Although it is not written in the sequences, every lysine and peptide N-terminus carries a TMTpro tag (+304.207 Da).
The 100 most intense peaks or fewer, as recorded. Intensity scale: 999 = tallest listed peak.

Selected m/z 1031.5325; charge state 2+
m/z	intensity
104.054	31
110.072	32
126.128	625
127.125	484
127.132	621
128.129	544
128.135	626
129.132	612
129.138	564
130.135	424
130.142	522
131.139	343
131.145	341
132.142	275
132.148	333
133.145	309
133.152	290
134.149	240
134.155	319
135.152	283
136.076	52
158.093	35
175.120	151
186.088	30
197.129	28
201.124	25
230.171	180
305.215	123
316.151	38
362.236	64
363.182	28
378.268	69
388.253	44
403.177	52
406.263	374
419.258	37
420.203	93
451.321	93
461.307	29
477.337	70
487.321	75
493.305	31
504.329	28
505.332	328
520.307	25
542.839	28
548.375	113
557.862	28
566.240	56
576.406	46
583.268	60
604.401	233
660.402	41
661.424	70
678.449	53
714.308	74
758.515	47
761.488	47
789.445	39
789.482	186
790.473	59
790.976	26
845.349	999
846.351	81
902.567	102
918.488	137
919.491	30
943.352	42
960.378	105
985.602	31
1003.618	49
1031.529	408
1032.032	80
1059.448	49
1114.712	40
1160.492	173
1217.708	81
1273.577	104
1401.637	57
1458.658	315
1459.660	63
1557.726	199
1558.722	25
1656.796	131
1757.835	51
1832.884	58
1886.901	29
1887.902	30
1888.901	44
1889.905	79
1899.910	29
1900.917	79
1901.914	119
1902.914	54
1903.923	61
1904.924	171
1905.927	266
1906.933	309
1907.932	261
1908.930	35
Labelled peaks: y1 +R = 175.120, y3 +GM = 363.182, y4 +G = 420.203, y5 +Y = 583.268, y6 +M = 714.308, y7 +M = 845.349, y8 +D = 960.378, y9 +V = 1059.448, y10 +T = 1160.492, y11 +I = 1273.577, y12 +Q = 1401.637, y13 +G = 1458.658, y14 +V = 1557.726, y15 +V = 1656.796, b1 +T = 406.263, b2 +V = 505.332, b3 +V = 604.401, b4 +G = 661.424, b5 +Q = 789.482, b6 +I = 902.567, b7 +T = 1003.618, b9 +VD = 1217.708, y1-NH3 = 158.093, y4-NH3 = 403.177, y5-NH3 = 566.240, y8-NH3 = 943.352, b2-H2O = 487.321, b7-H2O = 985.602, a1 = 378.268, a2 = 477.337, a3 = 576.406, a5 = 761.488, precursor^2+ = 1031.529, int. GQ = 186.088, int. TV = 201.124, int. TVD = 316.151, imm(M) = 104.054, imm(Y) = 136.076, intact tag = 305.215, tag reporter = 126.128, tag reporter = 127.125, tag reporter = 127.132, tag reporter = 128.129, tag reporter = 128.135, tag reporter = 129.132, tag reporter = 129.138, tag reporter = 130.135, tag reporter = 130.142, tag reporter = 131.139, tag reporter = 131.145, tag reporter = 132.142, tag reporter = 132.148, tag reporter = 133.145, tag reporter = 133.152, tag reporter = 134.149, tag reporter = 134.155, tag reporter = 135.152, y7 iso1 = 846.351, precursor^2+ iso1 = 1032.032, y13 iso1 = 1459.660, y14 iso1 = 1558.722
Likeliest peptide: TVVGQITVDMMYGGMR [firm]
Mods: only the fixed ones; Calculated monoisotopic mass: 2061.0382 Da; Bonds covered: 14 of 15; Observed mass: 2061.050 Da; Residues whose order the peaks leave open: G14-M15

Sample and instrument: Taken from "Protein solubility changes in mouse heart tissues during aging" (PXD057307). Organism of origin: Mus musculus. The sample: material: heart tissue; fraction: 31. Digestion protease: trypsin. Data were collected with HCD fragmentation on Q Exactive HF.